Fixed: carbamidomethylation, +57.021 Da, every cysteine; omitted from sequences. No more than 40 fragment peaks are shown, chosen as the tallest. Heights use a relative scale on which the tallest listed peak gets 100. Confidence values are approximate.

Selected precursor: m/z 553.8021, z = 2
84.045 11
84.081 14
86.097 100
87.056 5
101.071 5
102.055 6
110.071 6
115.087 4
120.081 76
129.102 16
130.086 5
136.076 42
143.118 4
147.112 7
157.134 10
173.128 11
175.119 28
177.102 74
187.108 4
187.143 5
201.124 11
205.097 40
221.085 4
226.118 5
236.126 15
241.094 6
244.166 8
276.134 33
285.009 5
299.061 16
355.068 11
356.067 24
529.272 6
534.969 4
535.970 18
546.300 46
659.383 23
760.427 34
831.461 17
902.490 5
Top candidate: GFAATIGNSLR, firm, 99%
Chemical formula: C48H79N15O15
Monoisotopic mass: 1105.5880 Da
Share of listed intensity explained: 66%
Precursor neutral mass: 1105.590 Da
Stretches of unproven order: G1-F2, G7-L10
Matched peaks:
84.045 11 n/a
84.081 14 n/a
86.097 100 immonium L/I
87.056 5 immonium N
101.071 5 n/a
102.055 6 n/a
110.071 6 n/a
115.087 4 n/a
120.081 76 immonium F
129.102 16 n/a
130.086 5 n/a
136.076 42 n/a
143.118 4 n/a
147.112 7 n/a
157.134 10 n/a
173.128 11 int(SL-CO)
175.119 28 y1+
177.102 74 a2+
187.108 4 n/a
187.143 5 n/a
201.124 11 int(SL)
205.097 40 b2+
221.085 4 n/a
226.118 5 n/a
236.126 15 n/a
241.094 6 n/a
244.166 8 n/a
276.134 33 b3+
285.009 5 n/a
299.061 16 n/a
355.068 11 n/a
356.067 24 n/a
529.272 6 y5-NH3+
534.969 4 n/a
535.970 18 n/a
546.300 46 y5+
659.383 23 y6+
760.427 34 y7+
831.461 17 y8+
902.490 5 n/a

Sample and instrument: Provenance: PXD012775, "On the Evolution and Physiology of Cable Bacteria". Derived from Candidatus Electronema. Sample conditions: material: freshwater sediment enrichment lysate. The digestion used trypsin. Run on Q Exactive. Peaks come from MaxQuant's processed lists, in which most multiply charged fragments are given as 1+.